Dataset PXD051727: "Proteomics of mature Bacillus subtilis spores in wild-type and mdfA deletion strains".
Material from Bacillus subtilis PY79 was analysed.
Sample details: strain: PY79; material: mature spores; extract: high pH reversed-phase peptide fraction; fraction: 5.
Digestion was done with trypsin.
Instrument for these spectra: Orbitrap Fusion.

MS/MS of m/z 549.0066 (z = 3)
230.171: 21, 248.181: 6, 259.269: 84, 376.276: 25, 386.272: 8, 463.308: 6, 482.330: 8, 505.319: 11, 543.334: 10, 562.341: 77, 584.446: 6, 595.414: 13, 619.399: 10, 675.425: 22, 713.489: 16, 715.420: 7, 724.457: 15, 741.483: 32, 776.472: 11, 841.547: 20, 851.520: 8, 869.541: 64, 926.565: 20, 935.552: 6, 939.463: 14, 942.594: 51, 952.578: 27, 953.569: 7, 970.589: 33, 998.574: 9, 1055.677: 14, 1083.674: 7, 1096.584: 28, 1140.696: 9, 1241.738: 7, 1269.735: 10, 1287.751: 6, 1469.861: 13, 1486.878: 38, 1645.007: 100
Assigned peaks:
376.276  y1 +K[TMT6plex]
505.319  y2 +E
562.341  y3 +G
675.425  y4 +I
776.472  y5 +T
386.272  b1 +[TMT6plex]-R
741.483  b4 +IIE
869.541  b5 +Q
970.589  b6 +T
1083.674  b7 +I
1140.696  b8 +G
1269.735  b9 +E
1241.738  y9-H2O
482.330  b2-NH3
595.414  b3-NH3
724.457  b4-NH3
952.578  b6-H2O
953.569  b6-NH3
584.446  a3
713.489  a4
841.547  a5
942.594  a6
1055.677  a7
543.334  parent-NH3+++
1645.007  parent
230.171  intact tag
Candidate: [TMT6plex]-RIIEQTIGEK[TMT6plex] [99%]
Modified residues: a TMT 6/10/11-plex tag on the N-terminus and a TMT 6/10/11-plex tag on K10 | Molecular formula: C67[13C]8H131N17[15N]2O21 | Theoretical neutral mass: 1643.9976 Da | Matched intensity: 71% | Cleavages seen: 7 of 9 | Source protein: Acetyl-coenzyme A carboxylase carboxyl transferase subunit beta (accD, C0SP93) | Position in protein: 233-242 | Species: Bacillus subtilis